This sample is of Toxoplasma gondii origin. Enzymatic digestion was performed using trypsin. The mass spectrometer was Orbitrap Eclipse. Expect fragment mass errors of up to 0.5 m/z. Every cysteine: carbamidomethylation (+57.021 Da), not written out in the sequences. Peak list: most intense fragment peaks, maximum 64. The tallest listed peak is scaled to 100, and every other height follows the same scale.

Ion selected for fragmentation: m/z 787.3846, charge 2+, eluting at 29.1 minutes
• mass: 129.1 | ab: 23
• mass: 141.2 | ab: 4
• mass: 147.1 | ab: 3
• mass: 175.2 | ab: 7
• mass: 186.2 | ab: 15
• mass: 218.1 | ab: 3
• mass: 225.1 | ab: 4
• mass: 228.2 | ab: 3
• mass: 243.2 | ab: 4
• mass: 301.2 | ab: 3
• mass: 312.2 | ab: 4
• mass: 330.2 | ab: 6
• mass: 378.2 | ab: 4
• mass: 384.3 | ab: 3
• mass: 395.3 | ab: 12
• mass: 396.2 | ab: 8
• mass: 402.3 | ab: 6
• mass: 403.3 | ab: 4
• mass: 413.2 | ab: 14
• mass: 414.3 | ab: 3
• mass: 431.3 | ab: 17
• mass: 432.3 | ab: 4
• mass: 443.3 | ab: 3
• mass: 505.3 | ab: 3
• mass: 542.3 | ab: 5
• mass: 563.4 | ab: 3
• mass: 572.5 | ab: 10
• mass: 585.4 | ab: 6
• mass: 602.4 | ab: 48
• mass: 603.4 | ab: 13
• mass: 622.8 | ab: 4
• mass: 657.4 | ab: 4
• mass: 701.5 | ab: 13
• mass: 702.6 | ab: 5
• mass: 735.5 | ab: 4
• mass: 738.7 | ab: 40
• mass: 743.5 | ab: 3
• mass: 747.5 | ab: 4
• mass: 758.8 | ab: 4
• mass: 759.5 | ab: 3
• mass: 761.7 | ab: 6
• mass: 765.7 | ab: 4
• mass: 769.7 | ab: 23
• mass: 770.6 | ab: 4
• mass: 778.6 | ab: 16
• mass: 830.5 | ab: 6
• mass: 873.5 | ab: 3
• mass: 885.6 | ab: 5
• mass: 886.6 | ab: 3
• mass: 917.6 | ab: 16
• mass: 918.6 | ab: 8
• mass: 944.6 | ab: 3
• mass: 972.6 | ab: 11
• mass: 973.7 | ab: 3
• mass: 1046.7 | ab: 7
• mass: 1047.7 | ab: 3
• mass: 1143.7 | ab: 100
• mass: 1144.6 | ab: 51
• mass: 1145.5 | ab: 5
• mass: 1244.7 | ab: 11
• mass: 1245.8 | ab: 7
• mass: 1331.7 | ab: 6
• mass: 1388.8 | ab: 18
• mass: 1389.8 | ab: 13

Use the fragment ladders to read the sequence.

The precursor has m/z 787.3846 and charge 2+, which gives a neutral mass of 1572.755 Da.

Beginning at water plus a proton (19.018), read the y ions from the C-terminus:
y1 175.2: +156.2 = R
y ion 505.3: +330.1 = a gap, not read here
y ion 602.4: +97.1 = P
y ion 701.5: +99.1 = V
y ion 830.5: +129.0 = E
y ion 917.6: +87.1 = S
y ion 1046.7: +129.1 = E
y ion 1143.7: +97.0 = P
y ion 1244.7: +101.0 = T
y ion 1331.7: +87.0 = S
y ion 1388.8: +57.1 = G
From the last y ion up to MH+: 185.0 = a gap that could be A + N, or G + K/Q

Take a proton (1.007) as the start and read the b series from the N-terminus:
b2 186.2: +185.2 = a gap that could be A + N, or G + K/Q
b3 243.2: +57.0 = G
b4 330.2: +87.0 = S
b5 431.3: +101.1 = T
b7 657.4: +226.1 = a gap that could be E + P, or L/I + L/I
b9 873.5: +216.1 = a gap that could be D + T, or E + S
b10 972.6: +99.1 = V

From these steps alone: [gap 185.2]GSTPESEVP[gap 330.1]R.

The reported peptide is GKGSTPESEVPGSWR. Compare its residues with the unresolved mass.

185.2: GK, 185.116 by calculation
330.1: GSW, 330.133 by calculation
Its calculated mass is 1572.753 Da, and the precursor gives 1572.755.

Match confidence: very strong
Fragment ions: y1 (175.2), b2 (186.2), b3-H2O (225.1), b3 (243.2), b4-H2O (312.2), b4 (330.2), b5-H2O (413.2), b5 (431.3), b5 M+1 (432.3), y4 (505.3), y10^2+ (572.5), y5-NH3 (585.4), y5 (602.4), y5 M+1 (603.4), b7 (657.4), y6 (701.5), y6 M+1 (702.6), precursor-H2O^2+ (778.6), y7 (830.5), b9 (873.5), y8 (917.6), y8 M+1 (918.6), a10 (944.6), b10 (972.6), b10 M+1 (973.7), y9 (1046.7), y9 M+1 (1047.7), y10 (1143.7), y10 M+1 (1144.6), y11 (1244.7), y11 M+1 (1245.8), y12 (1331.7), y13 (1388.8), y13 M+1 (1389.8)